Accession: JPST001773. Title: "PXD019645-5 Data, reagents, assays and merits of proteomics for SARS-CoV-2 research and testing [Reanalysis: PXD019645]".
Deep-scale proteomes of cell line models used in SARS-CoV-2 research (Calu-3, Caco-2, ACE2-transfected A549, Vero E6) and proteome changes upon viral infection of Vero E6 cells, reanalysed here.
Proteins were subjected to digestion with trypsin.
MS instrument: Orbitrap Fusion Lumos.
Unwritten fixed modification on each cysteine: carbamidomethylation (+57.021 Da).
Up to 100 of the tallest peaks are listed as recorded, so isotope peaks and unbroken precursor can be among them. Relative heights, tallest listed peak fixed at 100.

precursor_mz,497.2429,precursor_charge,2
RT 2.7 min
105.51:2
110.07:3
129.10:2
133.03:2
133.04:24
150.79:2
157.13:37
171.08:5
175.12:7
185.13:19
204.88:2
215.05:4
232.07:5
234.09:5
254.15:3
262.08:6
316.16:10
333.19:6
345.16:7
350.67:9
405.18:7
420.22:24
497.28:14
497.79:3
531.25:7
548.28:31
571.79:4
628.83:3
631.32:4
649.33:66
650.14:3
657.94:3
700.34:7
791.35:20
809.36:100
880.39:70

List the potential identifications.
IACTQSSAR - confident, 99%

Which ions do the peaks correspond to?
175.12 [y1]; 333.19 [y3]; 420.22 [y4]; 548.28 [y5]; 649.33 [y6]; 809.36 [y7]; 405.18 [y7^2]; 880.39 [y8]; 185.13 [b2]; 345.16 [b3]; 316.16 [y3-NH3]; 531.25 [y5-NH3]; 631.32 [y6-H2O]; 791.35 [y7-H2O]; 157.13 [a2]; 232.07 [internal-AC]; 234.09 [internal-CT-CO]; 262.08 [internal-CT]; 133.04 [immonium C(cam)]

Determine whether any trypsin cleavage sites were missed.
The peptide contains none.

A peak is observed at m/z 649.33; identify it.
For m/z 649.33, the assignment is y6: the last 6 residues (TQSSAR), charge 1+.

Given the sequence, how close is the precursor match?
Using the theoretical m/z of 497.2427, one obtains an error of +0.3 ppm.

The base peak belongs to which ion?
That's y7 at m/z 809.36, in other words the last 7 residues (CTQSSAR), charge 1+.